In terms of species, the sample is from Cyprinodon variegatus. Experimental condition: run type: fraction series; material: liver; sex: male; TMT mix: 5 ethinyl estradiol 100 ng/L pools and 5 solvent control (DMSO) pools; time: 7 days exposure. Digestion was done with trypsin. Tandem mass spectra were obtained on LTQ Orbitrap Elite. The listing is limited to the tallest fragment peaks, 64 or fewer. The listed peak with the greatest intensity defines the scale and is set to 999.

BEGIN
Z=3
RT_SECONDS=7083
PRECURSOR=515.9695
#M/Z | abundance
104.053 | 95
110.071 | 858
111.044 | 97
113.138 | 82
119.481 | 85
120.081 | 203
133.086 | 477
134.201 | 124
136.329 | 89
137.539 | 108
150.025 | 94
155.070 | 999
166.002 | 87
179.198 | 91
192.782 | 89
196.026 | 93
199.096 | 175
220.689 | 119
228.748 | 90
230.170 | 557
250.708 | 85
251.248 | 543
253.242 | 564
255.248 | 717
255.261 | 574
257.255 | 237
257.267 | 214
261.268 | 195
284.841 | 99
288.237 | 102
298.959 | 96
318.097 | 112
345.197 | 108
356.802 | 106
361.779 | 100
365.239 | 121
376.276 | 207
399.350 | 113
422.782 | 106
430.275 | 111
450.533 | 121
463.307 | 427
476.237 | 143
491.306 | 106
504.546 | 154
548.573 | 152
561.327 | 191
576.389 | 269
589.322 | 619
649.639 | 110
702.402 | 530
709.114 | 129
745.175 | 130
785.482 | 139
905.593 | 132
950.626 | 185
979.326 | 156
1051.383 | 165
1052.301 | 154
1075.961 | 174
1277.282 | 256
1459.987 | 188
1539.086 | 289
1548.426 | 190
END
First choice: (+229.16)-DMLLMHLSK(+229.16)
Confidence: firm, 99%
Modified residues: a TMT 6/10/11-plex tag on the N-terminus and a TMT 6/10/11-plex tag on K9; Chemical formula: C63[13C]8H122N14[15N]2O17S2; Monoisotopic mass: 1544.8824 Da; Precursor error: +2.7 ppm; Intensity explained: 28%; Protein's organism: Cyprinodon variegatus; Neutral mass: 1544.887 Da
Peak labels:
110.07	imm. H
589.32	b3
230.17	intact tag
702.40	b4
463.31	y2
576.39	y3
376.28	y1
561.33	a3
476.24	b2
345.20	b1
104.05	imm. M